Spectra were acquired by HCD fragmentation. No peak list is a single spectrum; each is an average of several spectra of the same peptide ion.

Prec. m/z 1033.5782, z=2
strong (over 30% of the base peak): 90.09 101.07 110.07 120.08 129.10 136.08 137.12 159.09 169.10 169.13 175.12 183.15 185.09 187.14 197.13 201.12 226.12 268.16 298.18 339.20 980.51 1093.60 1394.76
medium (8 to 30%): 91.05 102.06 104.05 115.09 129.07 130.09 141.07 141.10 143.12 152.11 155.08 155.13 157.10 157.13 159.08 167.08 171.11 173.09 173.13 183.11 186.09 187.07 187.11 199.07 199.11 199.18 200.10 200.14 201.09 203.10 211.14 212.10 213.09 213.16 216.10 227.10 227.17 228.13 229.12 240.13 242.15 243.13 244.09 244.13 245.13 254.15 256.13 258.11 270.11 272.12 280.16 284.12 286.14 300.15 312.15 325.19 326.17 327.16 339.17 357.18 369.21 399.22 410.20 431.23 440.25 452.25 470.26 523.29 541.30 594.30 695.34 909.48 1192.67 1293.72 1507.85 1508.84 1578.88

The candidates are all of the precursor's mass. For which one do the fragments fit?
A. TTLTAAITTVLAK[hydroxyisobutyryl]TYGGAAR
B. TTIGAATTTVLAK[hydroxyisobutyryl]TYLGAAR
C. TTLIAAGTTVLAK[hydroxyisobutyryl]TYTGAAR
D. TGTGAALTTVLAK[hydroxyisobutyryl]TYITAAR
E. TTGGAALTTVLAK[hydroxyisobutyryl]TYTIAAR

(A)
Count the b and y ions that match: 13 for A, 2 for B, 2 for C, 2 for D and 2 for E.

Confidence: 99%
Fragment annotation:
ion	m/z
imm(Y)	136.08
y1	175.12
b2-H2O	185.09
internal-GGA	186.09
internal-GAA	200.10
b2	203.10
internal-TAA-H2O	226.12
internal-TAA	244.13
b3-H2O	298.18
b4-H2O	399.22
y5	431.23
b5-H2O	470.26
b6-H2O	541.30
y6	594.30
y7	695.34
y8	909.48
y9	980.51
y10	1093.60
y11	1192.67
y12	1293.72
y13	1394.76
y14	1507.85
y14 13C	1508.84
y15	1578.88